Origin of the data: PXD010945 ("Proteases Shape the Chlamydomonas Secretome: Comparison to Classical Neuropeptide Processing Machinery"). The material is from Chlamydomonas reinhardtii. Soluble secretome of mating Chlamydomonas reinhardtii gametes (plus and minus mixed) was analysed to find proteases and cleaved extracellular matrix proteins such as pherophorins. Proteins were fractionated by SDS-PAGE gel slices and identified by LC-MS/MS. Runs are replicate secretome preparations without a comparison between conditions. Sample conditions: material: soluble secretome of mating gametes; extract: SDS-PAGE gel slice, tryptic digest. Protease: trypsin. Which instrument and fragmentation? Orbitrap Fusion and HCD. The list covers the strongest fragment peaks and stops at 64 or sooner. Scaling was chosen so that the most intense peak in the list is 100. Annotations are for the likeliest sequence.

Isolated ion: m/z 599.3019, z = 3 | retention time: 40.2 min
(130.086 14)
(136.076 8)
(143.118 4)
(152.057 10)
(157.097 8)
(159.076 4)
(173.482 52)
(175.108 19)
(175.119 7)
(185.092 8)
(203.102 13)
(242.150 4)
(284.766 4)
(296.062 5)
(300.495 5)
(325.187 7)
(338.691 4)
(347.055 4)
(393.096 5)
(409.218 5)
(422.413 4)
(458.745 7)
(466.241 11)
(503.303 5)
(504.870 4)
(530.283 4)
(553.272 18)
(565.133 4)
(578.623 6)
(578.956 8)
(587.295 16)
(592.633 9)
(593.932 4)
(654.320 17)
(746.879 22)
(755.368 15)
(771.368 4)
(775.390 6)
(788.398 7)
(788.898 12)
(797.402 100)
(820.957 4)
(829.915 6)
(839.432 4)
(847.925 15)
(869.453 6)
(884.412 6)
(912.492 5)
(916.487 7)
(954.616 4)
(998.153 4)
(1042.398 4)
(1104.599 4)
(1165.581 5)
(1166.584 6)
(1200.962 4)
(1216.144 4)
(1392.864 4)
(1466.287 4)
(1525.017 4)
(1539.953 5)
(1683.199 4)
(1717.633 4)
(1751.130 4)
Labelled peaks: 175.119 = y(1) +R; 409.218 = y(3) +YA; 466.241 = y(4) +G; 553.272 = y(5) +S; 654.320 = y(6) +T; 755.368 = y(7) +T; 884.412 = y(8) +E; 1165.581 = y(11) +PLA; 746.879 = y(14) 2+ +GNR; 797.402 = y(15) 2+ +T; 847.925 = y(16) 2+ +T; 203.102 = b(2) +TT; 912.492 = b(9); 788.398 = y(15)-H2O 2+; 185.092 = b(2)-H2O; 175.108 = a(2); 159.076 = int. TG; 136.076 = immonium Y; 788.898 = y(15)-H2O 2+ 13C; 1166.584 = y(11) 13C
Leading candidate: TTTGNRPLAETTSGYAR, 99%
Modifications: none
Intensity explained: 51%
Bond coverage: 11 of 16
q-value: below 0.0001
Protein match: Uncharacterized protein (CHLRE_11g479250v5, A0A2K3D8J9)
Organism: Chlamydomonas reinhardtii
Order taken from the database: G4-R6, P7-A9, Y15-A16